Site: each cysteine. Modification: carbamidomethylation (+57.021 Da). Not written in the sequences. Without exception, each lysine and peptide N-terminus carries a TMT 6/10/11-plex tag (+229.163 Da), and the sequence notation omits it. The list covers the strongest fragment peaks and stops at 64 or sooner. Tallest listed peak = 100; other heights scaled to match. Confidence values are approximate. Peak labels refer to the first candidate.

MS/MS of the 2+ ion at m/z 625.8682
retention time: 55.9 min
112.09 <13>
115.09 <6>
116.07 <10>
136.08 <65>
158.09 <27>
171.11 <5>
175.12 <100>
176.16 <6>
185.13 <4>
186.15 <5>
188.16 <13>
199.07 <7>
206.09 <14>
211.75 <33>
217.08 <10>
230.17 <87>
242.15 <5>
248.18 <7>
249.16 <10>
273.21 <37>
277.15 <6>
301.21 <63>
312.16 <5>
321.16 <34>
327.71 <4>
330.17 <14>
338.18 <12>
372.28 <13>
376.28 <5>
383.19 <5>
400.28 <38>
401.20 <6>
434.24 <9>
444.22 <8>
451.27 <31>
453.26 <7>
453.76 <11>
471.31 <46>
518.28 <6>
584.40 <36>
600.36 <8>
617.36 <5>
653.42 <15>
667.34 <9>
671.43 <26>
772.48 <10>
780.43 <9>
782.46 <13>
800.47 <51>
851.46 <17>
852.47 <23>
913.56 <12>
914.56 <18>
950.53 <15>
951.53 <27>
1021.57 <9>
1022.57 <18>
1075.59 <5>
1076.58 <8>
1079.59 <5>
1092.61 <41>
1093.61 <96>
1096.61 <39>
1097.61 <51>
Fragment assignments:
175.12 y1 +R
338.18 y2 +Y
451.27 y3 +L
667.34 y5 +SE
780.43 y6 +L
851.46 y7 +A
950.53 y8 +V
301.21 b1 +A
400.28 b2 +V
471.31 b3 +A
584.40 b4 +L
671.43 b5 +S
800.47 b6 +E
913.56 b7 +L
158.09 y1-NH3
321.16 y2-NH3
434.24 y3-NH3
653.42 b5-H2O
782.46 b6-H2O
273.21 a1
372.28 a2
772.48 a6
171.11 internal VA
185.13 internal AL
199.07 internal SE-H2O
217.08 internal SE
249.16 internal LY-CO
277.15 internal LY
312.16 internal LSE-H2O
330.17 internal LSE
401.20 internal ALSE
112.09 R-NH3 immonium
136.08 Y immonium
230.17 whole tag
Sequence: AVALSELYR, 99%
PTMs: only the fixed ones
Elemental formula: C54[13C]4H96N13[15N]O16
Calculated monoisotopic mass: 1249.7233 Da
Share of listed intensity explained: 63%
Bonds covered: 8 of 8
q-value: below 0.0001

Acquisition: The sample material stems from Synechococcus elongatus PCC 7942 = FACHB-805. Enzyme used for proteolysis: trypsin.